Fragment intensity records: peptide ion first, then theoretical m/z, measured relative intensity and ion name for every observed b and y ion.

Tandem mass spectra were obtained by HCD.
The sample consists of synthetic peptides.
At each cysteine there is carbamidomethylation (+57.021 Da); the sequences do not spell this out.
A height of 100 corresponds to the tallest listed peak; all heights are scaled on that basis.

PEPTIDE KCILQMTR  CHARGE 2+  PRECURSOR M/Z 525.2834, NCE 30
175.119 / 11 (y1)
276.167 / 6 (y2)
289.133 / 12 (b2)
402.217 / 5 (b3)
407.207 / 9 (y3)
515.301 / 1 (b4)
535.266 / 18 (y4)
648.350 / 43 (y5)
761.434 / 64 (y6)
774.400 / 1 (b6)
921.464 / 100 (y7)

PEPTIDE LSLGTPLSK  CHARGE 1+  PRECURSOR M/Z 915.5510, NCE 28
147.113 / 1 (y1)
201.123 / 2 (b2)
234.145 / 9 (y2)
347.229 / 1 (y3)
371.229 / 1 (b4)
444.282 / 100 (y4)
472.277 / 4 (b5)
545.329 / 6 (y5)
569.329 / 4 (b6)
602.351 / 11 (y6)
682.413 / 4 (b7)
715.435 / 12 (y7)
769.445 / 3 (b8)
802.467 / 5 (y8)

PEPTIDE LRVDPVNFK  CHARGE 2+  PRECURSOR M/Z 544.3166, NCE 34
147.113 / 25 (y1)
242.648 / 2 (b4(2+))
270.192 / 5 (b2)
291.174 / 5 (b5(2+))
294.181 / 30 (y2)
340.708 / 2 (b6(2+))
369.261 / 2 (b3)
397.730 / 4 (b7(2+))
408.224 / 17 (y3)
471.264 / 1 (b8(2+))
484.288 / 100 (b4)
487.775 / 1 (y8(2+))
507.293 / 2 (y4)
581.341 / 20 (b5)
604.345 / 32 (y5)
680.409 / 36 (b6)
719.372 / 1 (y6)
794.452 / 52 (b7)
818.441 / 3 (y7)
941.520 / 8 (b8)

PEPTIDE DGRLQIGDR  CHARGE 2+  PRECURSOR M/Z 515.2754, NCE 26
175.119 / 25 (y1)
329.157 / 4 (b3)
347.167 / 4 (y3)
429.251 / 4 (y7(2+))
442.241 / 1 (b4)
457.762 / 100 (y8(2+))
460.251 / 3 (y4)
570.299 / 4 (b5)
588.310 / 4 (y5)
683.383 / 4 (b6)
701.394 / 7 (y6)
740.405 / 3 (b7)
855.432 / 27 (b8)

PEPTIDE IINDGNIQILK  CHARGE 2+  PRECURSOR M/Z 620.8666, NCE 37
147.113 / 34 (y1)
227.175 / 50 (b2)
260.197 / 39 (y2)
341.218 / 6 (b3)
373.281 / 32 (y3)
456.245 / 4 (b4)
501.340 / 52 (y4)
513.267 / 3 (b5)
614.424 / 23 (y5)
627.310 / 11 (b6)
728.466 / 9 (y6)
740.394 / 3 (b7)
785.488 / 46 (y7)
868.452 / 5 (b8)
900.515 / 34 (y8)
1014.558 / 100 (y9)
1127.642 / 12 (y10)

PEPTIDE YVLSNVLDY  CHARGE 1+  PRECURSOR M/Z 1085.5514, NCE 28
182.081 / 3 (y1)
263.139 / 39 (b2)
297.108 / 5 (y2)
376.223 / 31 (b3)
410.192 / 11 (y3)
463.255 / 12 (b4)
509.261 / 3 (y4)
577.298 / 47 (b5)
623.304 / 5 (y5)
676.366 / 100 (b6)
710.336 / 4 (y6)
789.451 / 16 (b7)
823.420 / 7 (y7)
904.477 / 14 (b8)
922.488 / 1 (y8)

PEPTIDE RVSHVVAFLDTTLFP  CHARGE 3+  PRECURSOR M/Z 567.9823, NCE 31
116.071 / 100 (y1)
263.139 / 44 (y2)
290.172 / 13 (b5(2+))
375.224 / 40 (b7(2+))
448.759 / 43 (b8(2+))
505.301 / 36 (b9(2+))
562.814 / 97 (b10(2+))
579.336 / 17 (b5)
613.338 / 30 (b11(2+))
663.862 / 10 (b12(2+))
678.405 / 18 (b6)
749.442 / 16 (b7)
896.510 / 19 (b8)
1009.594 / 9 (b9)
1124.621 / 13 (b10)

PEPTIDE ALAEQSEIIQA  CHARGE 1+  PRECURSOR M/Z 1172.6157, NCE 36
185.128 / 100 (b2)
218.114 / 19 (y2)
256.166 / 85 (b3)
331.198 / 19 (y3)
385.208 / 46 (b4)
513.267 / 30 (b5)
600.299 / 25 (b6)
729.341 / 31 (b7)

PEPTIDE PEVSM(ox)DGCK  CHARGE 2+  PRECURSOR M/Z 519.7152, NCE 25
147.113 / 9 (y1)
227.103 / 88 (b2)
326.171 / 21 (b3)
364.165 / 17 (y3)
413.203 / 5 (b4)
479.192 / 8 (y4)
626.227 / 7 (y5)
675.265 / 6 (b6)
713.259 / 51 (y6)
812.328 / 100 (y7)
941.370 / 36 (y8)

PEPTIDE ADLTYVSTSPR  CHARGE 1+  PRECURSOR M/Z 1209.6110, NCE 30
175.119 / 4 (y1)
272.172 / 12 (y2)
300.155 / 2 (b3)
359.204 / 5 (y3)
401.203 / 7 (b4)
460.251 / 4 (y4)
547.283 / 3 (y5)
564.266 / 10 (b5)
646.352 / 3 (y6)
663.335 / 9 (b6)
750.367 / 4 (b7)
809.415 / 3 (y7)
1023.547 / 100 (y9)

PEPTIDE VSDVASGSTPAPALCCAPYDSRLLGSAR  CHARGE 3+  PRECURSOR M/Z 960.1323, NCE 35
175.119 / 24 (y1)
187.108 / 20 (b2)
302.135 / 72 (b3)
401.203 / 6 (b4)
430.259 / 13 (y8(2+))
472.240 / 6 (b5)
653.349 / 7 (y12(2+))
813.380 / 8 (y14(2+))
859.511 / 48 (y8)
869.922 / 9 (y15(2+))
953.967 / 45 (y17(2+))
989.485 / 7 (y18(2+))
1038.012 / 100 (y19(2+))
1088.536 / 20 (y20(2+))
1132.052 / 13 (y21(2+))
1160.562 / 31 (y22(2+))
1204.078 / 42 (y23(2+))
1239.597 / 27 (y24(2+))

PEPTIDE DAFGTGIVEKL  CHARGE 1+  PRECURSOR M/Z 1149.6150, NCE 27
260.197 / 22 (y2)
334.140 / 4 (b3)
389.239 / 18 (y3)
391.161 / 8 (b4)
488.308 / 67 (y4)
492.209 / 16 (b5)
549.230 / 72 (b6)
601.392 / 13 (y5)
658.413 / 36 (y6)
662.314 / 100 (b7)
759.461 / 20 (y7)
761.383 / 66 (b8)
816.483 / 46 (y8)
890.425 / 45 (b9)
963.551 / 34 (y9)
1018.520 / 18 (b10)
1034.588 / 46 (y10)